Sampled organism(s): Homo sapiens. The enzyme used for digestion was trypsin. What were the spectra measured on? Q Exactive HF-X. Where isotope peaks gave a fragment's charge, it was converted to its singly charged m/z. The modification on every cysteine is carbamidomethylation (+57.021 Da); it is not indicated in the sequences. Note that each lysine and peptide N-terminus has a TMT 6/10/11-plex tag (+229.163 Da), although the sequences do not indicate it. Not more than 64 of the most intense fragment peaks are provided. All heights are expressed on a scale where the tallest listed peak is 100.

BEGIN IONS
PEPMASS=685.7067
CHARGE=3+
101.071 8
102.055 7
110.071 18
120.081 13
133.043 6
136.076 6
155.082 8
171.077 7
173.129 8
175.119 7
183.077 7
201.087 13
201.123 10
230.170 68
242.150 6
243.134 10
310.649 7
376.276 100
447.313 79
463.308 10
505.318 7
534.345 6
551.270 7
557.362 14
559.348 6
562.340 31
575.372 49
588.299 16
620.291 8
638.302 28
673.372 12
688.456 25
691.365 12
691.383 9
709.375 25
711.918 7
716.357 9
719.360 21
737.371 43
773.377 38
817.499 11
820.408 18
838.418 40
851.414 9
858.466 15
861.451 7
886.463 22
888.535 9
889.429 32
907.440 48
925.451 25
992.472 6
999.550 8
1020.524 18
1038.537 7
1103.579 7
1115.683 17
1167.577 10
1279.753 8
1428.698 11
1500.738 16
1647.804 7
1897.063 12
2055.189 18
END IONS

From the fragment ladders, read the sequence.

Taking the precursor at m/z 685.7067 with its charge of 3+, we get a neutral mass of 2054.098 Da.

y ladder from the C-terminus, baseline water + proton = 19.018:
y1 376.276: +357.258 = K(+229.16)
y2 447.313: +71.037 = A
y3 575.372: +128.059 = Q
y4 688.456: +113.084 = L/I
y5 817.499: +129.043 = E
y6 888.535: +71.036 = A
What is left from the last y ion to MH+: 1166.57 = a gap, not read here

b ions, from the N-terminus, starting at a proton (1.007):
b? 551.270: +550.263 = a gap, not read here
b? 638.302: +87.032 = S
b? 737.371: +99.069 = V
b? 838.418: +101.047 = T
b? 925.451: +87.033 = S
b? 1038.537: +113.086 = L/I
b? 1167.577: +129.040 = E

Result: [550.263]SVTSLEAELQAK, incomplete where a mass is shown. Mass does not tell L from I, so L stands for either.

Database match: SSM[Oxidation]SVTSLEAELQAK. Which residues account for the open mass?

- [TMT6plex]-SSM[Oxidation]: calculated 550.262, observed 550.263
Total: 2054.097 Da calculated, 2054.098 Da from the precursor.

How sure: 0.99
Assignments: 101.071: Q immonium, 102.055: E immonium, 173.129: int VT-CO, 183.077: int EA-H2O, 201.087: int EA, 201.123: int VT, 230.170: intact tag, 242.150: int LQ, 243.134: int LE, 376.276: y1, 447.313: y2, 551.270: b3, 557.362: y3-H2O, 575.372: y3, 620.291: b4-H2O, 638.302: b4, 673.372: b5-CH4SO, 688.456: y4, 709.375: a5, 719.360: b5-H2O, 737.371: b5, 817.499: y5, 820.408: b6-H2O, 838.418: b6, 861.451: y14-NH3²⁺, 888.535: y6, 907.440: b7-H2O, 925.451: b7, 1020.524: b8-H2O, 1038.537: b8, 1103.579: b9-CH4SO, 1167.577: b9